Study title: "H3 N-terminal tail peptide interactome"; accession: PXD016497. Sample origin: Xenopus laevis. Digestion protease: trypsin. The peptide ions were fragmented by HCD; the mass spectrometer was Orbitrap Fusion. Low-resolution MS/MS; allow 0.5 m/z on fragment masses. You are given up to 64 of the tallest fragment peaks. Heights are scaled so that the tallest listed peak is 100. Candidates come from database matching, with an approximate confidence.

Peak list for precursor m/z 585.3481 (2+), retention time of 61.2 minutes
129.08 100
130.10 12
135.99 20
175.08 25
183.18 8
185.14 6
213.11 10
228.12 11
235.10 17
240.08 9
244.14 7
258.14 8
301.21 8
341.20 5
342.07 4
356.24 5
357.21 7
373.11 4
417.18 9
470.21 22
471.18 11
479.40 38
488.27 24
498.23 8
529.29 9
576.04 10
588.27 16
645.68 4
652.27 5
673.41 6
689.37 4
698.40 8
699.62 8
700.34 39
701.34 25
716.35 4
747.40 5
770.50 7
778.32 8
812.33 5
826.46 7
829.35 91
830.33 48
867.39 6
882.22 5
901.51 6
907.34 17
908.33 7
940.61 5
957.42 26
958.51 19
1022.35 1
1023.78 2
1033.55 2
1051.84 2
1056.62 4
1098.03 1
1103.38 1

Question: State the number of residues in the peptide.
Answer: It contains 10 residues.

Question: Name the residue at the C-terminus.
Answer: The residue is arginine (R).

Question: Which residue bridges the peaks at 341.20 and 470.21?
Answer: That is a gap of 129.01, so it matches glutamate (E) (residue mass 129.04).

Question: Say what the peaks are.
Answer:
175.08: y(1) +R
417.18: y(3) +LE
488.27: y(4) +A
700.34: y(6) +LV
829.35: y(7) +E
957.42: y(8) +K
479.40: y(8)++
1056.62: y(9) +V
529.29: y(9)++
213.11: b(2) +[+42.0106]-AV
341.20: b(3) +K
470.21: b(4) +E
498.23: b(9)++
812.33: y(7)-NH3
940.61: y(8)-NH3
185.14: a(2)
830.33: y(7) M+1
958.51: y(8) M+1

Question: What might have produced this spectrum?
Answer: [+42.0106]-AVKELVALER (0.99)

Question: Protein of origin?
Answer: Eukaryotic translation elongation factor 1 epsilon-1 (XELAEV_18031629mg, A0A974HFV6), residues 2 to 11.

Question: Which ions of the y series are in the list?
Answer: y1, y3, y4, y6, y7, y8 and y9.

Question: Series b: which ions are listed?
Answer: b2, b3, b4 and b9.

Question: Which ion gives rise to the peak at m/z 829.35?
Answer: The m/z 829.35 peak is y(7), meaning the last 7 residues (ELVALER), charge 1+.